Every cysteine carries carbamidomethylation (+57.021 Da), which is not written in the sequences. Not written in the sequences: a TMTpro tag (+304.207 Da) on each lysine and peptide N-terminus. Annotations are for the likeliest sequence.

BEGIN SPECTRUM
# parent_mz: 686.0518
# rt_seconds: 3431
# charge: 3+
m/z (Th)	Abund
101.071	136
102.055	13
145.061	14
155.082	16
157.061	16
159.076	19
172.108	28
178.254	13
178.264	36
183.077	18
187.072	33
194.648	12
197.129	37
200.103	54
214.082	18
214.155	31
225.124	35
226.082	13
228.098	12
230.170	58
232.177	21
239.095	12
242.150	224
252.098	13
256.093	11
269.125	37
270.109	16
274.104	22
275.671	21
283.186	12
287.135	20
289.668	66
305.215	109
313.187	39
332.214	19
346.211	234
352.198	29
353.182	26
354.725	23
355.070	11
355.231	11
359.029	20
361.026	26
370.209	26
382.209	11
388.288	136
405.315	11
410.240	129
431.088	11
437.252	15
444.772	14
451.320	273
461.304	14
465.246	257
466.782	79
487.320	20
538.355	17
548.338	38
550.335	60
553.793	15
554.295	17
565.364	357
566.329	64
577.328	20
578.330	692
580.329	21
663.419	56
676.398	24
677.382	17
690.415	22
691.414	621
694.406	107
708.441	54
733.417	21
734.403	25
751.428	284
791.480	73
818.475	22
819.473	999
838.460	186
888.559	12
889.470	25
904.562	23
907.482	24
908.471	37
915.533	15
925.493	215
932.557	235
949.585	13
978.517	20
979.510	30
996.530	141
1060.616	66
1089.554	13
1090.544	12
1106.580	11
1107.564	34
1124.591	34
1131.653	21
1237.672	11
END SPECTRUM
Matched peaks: {"451.32": "y1", "565.36": "y2", "283.19": "y2 2+", "694.41": "y3", "751.43": "y4", "838.46": "y5", "925.49": "y6", "996.53": "y7", "1124.59": "y8", "1237.67": "y9", "465.25": "b1", "578.33": "b2", "691.41": "b3", "819.47": "b4", "932.56": "b5", "1060.62": "b6", "1131.65": "b7", "548.34": "y2-NH3", "676.40": "y3-H2O", "677.38": "y3-NH3", "733.42": "y4-H2O", "734.40": "y4-NH3", "907.48": "y6-H2O", "908.47": "y6-NH3", "978.52": "y7-H2O", "979.51": "y7-NH3", "1106.58": "y8-H2O", "1107.56": "y8-NH3", "553.79": "y8-H2O 2+", "915.53": "b5-NH3", "437.25": "a1", "550.34": "a2", "663.42": "a3", "791.48": "a4", "904.56": "a5", "145.06": "internal-SG", "159.08": "internal-AS", "172.11": "internal-QA-CO", "187.07": "internal-GE", "200.10": "internal-QA", "214.16": "internal-LQ-CO", "242.15": "internal-LQ", "256.09": "internal-SGE-H2O", "269.13": "internal-QAS-H2O", "274.10": "internal-SGE", "287.14": "internal-QAS", "313.19": "internal-IQA", "370.21": "internal-QIQ", "101.07": "imm Q", "102.06": "imm E", "305.22": "tag ion", "554.30": "y8-H2O 2+ iso1"}
Best candidate: CLLQIQASSGENK - 0.99
Monoisotopic mass: 2055.1280 Da; Matched intensity: 79%; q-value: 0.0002; From protein: Mitochondrial carnitine/acylcarnitine carrier protein (Slc25a20, Q9Z2Z6); Protein positions: 136-148; Taxon: Mus musculus; Observed mass: 2055.134 Da

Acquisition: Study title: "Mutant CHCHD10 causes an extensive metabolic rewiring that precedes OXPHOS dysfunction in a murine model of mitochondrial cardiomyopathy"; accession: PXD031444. Source species: Mus musculus. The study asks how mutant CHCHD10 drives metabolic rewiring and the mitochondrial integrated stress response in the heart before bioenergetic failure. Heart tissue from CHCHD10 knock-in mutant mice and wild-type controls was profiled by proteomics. Sample conditions: material: heart. Digestion enzyme: trypsin. Spectra were acquired by HCD fragmentation; the instrument was Orbitrap Fusion Lumos.